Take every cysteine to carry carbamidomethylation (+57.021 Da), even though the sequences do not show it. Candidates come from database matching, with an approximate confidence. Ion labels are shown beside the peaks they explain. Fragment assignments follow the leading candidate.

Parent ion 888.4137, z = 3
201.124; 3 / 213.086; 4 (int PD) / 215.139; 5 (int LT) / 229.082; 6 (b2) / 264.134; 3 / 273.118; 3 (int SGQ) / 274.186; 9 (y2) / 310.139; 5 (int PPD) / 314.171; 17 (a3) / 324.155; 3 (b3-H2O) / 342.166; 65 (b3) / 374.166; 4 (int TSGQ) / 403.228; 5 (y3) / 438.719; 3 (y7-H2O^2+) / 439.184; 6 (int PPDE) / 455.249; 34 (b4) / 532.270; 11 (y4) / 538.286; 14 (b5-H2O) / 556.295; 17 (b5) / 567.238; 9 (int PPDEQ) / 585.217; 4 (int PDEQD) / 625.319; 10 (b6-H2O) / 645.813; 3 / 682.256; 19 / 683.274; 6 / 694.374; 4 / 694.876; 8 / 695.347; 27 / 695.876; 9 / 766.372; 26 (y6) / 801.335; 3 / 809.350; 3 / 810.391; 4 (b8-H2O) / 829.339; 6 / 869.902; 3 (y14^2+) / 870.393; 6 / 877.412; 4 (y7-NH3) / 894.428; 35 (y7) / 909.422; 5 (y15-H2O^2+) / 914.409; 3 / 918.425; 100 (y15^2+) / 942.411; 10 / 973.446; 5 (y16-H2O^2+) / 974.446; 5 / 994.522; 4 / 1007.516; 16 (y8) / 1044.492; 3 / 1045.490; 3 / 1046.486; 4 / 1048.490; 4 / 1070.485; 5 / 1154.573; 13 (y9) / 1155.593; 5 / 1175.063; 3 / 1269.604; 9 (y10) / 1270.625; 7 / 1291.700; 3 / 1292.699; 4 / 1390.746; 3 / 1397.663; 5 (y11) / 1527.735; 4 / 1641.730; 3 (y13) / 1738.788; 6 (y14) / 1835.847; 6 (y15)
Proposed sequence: [+42.0106]-ADLLTSGQPPDEQDFIQAYEEVR (confidence 99%)
Chemical formula: C116H175N29O43
Calculated monoisotopic mass: 2662.2399 Da
Precursor mass error: -7.7 ppm
Explained intensity: 73%
Bond coverage: 16 of 22
Protein: Plectin (LOC113834516, A0A9J7FKK2)
Protein's organism: Cricetulus griseus

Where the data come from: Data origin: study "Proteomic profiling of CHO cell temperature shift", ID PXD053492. In terms of species, the sample is from Cricetulus griseus. Sample details: strain: CHO-K1 (monoclonal antibody producing); material: cells; medium: SFM-II; treatment: temperature shift to 31 °C. Peptides were produced with trypsin as the protease. Instrument: Orbitrap Eclipse; fragmentation: HCD.